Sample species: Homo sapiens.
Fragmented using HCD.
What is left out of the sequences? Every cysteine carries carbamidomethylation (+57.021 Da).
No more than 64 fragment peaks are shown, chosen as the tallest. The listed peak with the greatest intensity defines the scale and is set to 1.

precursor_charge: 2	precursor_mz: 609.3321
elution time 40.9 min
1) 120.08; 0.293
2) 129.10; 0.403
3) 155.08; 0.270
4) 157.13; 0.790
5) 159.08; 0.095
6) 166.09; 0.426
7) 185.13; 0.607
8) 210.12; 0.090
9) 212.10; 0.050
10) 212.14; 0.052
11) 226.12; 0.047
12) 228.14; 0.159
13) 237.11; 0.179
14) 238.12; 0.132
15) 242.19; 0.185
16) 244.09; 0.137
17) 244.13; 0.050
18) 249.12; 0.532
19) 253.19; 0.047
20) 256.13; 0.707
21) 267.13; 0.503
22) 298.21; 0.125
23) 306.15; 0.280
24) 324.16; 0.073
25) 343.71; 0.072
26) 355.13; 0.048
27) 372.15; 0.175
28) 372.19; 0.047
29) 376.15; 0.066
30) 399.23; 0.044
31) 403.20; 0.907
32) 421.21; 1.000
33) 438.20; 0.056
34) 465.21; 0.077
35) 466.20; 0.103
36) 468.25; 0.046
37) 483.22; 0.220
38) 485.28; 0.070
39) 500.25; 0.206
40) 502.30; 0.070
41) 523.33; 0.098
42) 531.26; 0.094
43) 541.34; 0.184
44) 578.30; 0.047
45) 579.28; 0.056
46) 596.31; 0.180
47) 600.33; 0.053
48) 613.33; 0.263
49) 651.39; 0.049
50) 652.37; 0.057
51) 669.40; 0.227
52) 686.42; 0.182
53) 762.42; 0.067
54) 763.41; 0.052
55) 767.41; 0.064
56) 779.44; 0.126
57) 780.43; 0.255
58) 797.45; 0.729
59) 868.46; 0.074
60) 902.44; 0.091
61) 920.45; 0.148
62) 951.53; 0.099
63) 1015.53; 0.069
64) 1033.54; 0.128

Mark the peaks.
166.09 -> y1 +F; 267.13 -> y2 +T; 324.16 -> y3 +G; 421.21 -> y4 +P; 920.45 -> y8; 1033.54 -> y9 +L; 185.13 -> b2 +AL; 298.21 -> b3 +L; 541.34 -> b5 +KD; 669.40 -> b6 +Q; 797.45 -> b7 +Q; 399.23 -> b7^2; 951.53 -> b9 +PG; 249.12 -> y2-H2O; 306.15 -> y3-H2O; 403.20 -> y4-H2O; 531.26 -> y5-H2O; 902.44 -> y8-H2O; 1015.53 -> y9-H2O; 523.33 -> b5-H2O; 651.39 -> b6-H2O; 652.37 -> b6-NH3; 779.44 -> b7-H2O; 780.43 -> b7-NH3; 157.13 -> a2; 600.33 -> precursor-H2O^2; 155.08 -> internal PG; 159.08 -> internal GT; 226.12 -> internal QP; 238.12 -> internal PGT-H2O; 242.19 -> internal LK; 244.09 -> internal DQ; 244.13 -> internal KD; 256.13 -> internal PGT; 372.15 -> internal DQQ; 372.19 -> internal KDQ; 485.28 -> internal LKDQ; 500.25 -> internal KDQQ; 120.08 -> Imm-F

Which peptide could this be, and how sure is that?
  ALLKDQQPGTF | 0.99

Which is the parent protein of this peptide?
Signal transducer and activator of transcription 1-alpha/beta (STAT1, P42224), residues 589 to 599.

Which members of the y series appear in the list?
y1, y2, y3, y4, y8 and y9.

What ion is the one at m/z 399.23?
m/z 399.23, ion b7^2, the first 7 residues (ALLKDQQ), charge 2+.